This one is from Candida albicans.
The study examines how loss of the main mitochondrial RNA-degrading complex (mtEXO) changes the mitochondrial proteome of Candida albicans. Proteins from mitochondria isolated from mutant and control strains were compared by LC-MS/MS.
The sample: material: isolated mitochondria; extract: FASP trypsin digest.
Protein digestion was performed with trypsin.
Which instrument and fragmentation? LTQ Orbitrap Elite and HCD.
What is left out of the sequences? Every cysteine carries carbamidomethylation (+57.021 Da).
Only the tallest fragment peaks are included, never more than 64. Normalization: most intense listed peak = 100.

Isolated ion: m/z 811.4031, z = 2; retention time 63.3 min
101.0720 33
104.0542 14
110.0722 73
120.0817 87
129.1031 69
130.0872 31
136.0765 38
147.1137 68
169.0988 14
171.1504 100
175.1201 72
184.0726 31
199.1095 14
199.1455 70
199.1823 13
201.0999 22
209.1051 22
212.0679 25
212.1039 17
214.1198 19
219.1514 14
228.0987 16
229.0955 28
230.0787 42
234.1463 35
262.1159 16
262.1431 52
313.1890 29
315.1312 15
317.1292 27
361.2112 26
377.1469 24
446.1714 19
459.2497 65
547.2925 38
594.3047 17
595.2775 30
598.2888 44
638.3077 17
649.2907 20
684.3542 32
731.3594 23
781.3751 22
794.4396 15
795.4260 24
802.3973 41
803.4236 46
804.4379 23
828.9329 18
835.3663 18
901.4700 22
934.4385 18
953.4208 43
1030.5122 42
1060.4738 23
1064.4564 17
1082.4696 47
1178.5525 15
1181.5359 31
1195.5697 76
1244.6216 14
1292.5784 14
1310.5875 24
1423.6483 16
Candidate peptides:
#1 VVNNPNNWHWVDK [very high]
PTMs: none
Theoretical neutral mass: 1620.7797 Da
Precursor mass error: +7.3 ppm
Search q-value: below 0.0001
Source protein: Aha1p (AHA1, A0A1D8PU72)
Order not shown by the fragments: P5-W8
Fragment ions: 147.1137 y1, 262.1431 y2, 361.2112 y3, 547.2925 y4, 684.3542 y5, 1195.5697 y9, 598.2888 y9²⁺, 1423.6483 y11, 199.1455 b2, 313.1890 b3, 129.1031 y1-H2O, 130.0872 y1-NH3, 1178.5525 y9-NH3, 1292.5784 y10-NH3, 171.1504 a2, 802.3973 prec-H2O²⁺, 649.2907 int(PNNWH), 835.3663 int(PNNWHW), 110.0722 imm. H